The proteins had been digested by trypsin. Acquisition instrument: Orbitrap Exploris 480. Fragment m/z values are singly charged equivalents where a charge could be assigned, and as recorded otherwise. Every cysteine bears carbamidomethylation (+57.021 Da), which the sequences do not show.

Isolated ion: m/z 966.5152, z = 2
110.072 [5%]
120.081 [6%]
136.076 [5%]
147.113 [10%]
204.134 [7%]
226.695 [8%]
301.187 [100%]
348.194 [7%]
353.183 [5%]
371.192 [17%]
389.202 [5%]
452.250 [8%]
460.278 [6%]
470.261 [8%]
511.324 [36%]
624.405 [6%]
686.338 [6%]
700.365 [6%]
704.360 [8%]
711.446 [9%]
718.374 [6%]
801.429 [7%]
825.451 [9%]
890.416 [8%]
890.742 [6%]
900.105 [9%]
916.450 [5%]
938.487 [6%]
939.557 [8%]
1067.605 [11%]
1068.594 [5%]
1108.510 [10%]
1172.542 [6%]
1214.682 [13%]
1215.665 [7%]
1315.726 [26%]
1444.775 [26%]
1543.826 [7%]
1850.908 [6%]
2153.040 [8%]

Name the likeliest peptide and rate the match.
VSTTVETFQDLSLPIPGK (confidence 0.99)

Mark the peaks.
y1 (147.113), y2 (204.134), y3 (301.187), y5 (511.324), y6 (624.405), y7 (711.446), y9 (939.557), y10 (1067.605), y11 (1214.682), y12 (1315.726), y13 (1444.775), y14 (1543.826), b4 (389.202), b7 (718.374), b10 (1108.510), b4-18 (371.192), b5-18 (470.261), b7-18 (700.365), imm. F (120.081)

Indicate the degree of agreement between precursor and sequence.
The error is -4.8 ppm relative to the theoretical m/z of 966.5199.